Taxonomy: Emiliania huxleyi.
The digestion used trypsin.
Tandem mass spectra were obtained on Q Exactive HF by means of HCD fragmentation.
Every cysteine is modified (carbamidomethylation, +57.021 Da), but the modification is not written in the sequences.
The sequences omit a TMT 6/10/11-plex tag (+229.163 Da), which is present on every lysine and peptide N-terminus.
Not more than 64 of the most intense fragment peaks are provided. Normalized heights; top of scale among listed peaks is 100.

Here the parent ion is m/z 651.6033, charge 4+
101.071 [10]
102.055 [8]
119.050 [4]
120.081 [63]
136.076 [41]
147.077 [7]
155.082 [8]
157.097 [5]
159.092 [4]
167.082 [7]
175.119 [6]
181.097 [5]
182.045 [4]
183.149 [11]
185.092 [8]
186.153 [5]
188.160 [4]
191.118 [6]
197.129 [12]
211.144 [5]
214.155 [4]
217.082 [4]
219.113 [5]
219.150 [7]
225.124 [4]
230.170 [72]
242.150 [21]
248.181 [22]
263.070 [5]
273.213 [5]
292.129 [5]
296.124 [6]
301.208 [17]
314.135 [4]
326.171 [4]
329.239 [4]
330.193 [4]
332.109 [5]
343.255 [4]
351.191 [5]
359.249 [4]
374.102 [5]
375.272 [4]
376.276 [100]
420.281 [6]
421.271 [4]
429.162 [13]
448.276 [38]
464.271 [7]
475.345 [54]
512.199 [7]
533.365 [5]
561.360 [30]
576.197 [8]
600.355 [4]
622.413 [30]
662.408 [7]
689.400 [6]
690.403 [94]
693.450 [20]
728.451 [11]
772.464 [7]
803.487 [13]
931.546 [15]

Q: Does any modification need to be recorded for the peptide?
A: Yes - oxidation on M12.

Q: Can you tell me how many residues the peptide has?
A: Residues: 18.

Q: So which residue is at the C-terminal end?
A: Lysine, i.e. K.

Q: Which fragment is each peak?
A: y1 +K (376.276) | y2 +V (475.345) | y3 +F (622.413) | y4 +A (693.450) | b1 +A (301.208) | b2 +F (448.276) | b3 +L (561.360) | b4 +E (690.403) | b5 +L (803.487) | b6 +Q (931.546) | y1-NH3 (359.249) | a1 (273.213) | a2 (420.281) | a3 (533.365) | a4 (662.408) | PS-CO internal (157.097) | PS-H2O internal (167.082) | LP-CO internal (183.149) | PS internal (185.092) | AF-CO internal (191.118) | LP internal (211.144) | LQ-CO internal (214.155) | SE internal (217.082) | AF internal (219.113) | LQ internal (242.150) | DM[+15.9949] internal (263.070) | YQ internal (292.129) | PSE-H2O internal (296.124) | PSE internal (314.135) | SED internal (332.109) | PSED internal (429.162) | PSEDM[+15.9949] internal (576.197) | immonium Q (101.071) | immonium E (102.055) | immonium F (120.081) | immonium Y (136.076) | intact tag (230.170)

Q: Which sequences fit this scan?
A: AFLELQLPSEDM[+15.9949]YQAFVK - 0.99

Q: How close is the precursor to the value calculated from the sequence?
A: The calculated m/z is 651.6012, so the error is +3.2 ppm.

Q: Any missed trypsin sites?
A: No, none.

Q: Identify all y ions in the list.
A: y1, y2, y3 and y4.

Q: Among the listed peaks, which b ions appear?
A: b1, b2, b3, b4, b5 and b6.